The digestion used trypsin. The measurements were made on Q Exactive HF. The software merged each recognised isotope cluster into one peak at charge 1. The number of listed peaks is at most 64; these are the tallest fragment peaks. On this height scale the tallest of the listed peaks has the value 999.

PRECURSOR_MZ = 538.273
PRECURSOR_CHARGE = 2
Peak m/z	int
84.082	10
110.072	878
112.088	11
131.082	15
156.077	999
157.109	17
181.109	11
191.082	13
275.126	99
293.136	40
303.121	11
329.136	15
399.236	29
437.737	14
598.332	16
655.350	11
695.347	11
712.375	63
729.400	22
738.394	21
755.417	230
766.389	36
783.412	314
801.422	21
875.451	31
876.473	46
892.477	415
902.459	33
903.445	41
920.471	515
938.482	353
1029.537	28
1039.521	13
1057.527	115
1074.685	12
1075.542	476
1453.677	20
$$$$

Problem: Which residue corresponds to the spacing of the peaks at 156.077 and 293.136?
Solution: Gap: 137.059 | Match: histidine (H) | Residue mass: 137.059

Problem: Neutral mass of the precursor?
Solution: That works out to 1074.531 Da: (m/z − 1.00728) × 2.

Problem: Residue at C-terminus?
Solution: Histidine, written H.

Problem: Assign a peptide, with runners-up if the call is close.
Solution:
1. RLEAQGGAHH - very strong

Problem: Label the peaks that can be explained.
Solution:
156.08: y1
110.07: imm(H)
920.47: b9
1075.54: p
892.48: a9
783.41: b8
755.42: a8
275.13: y2-18
712.38: b7
903.45: b9-17
293.14: y2
766.39: b8-17
902.46: b9-18
399.24: b3
598.33: b5
112.09: imm(R-17)
695.35: b7-17
655.35: b6

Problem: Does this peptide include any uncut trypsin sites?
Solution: The enzyme failed to cut after R1, giving a count of 1.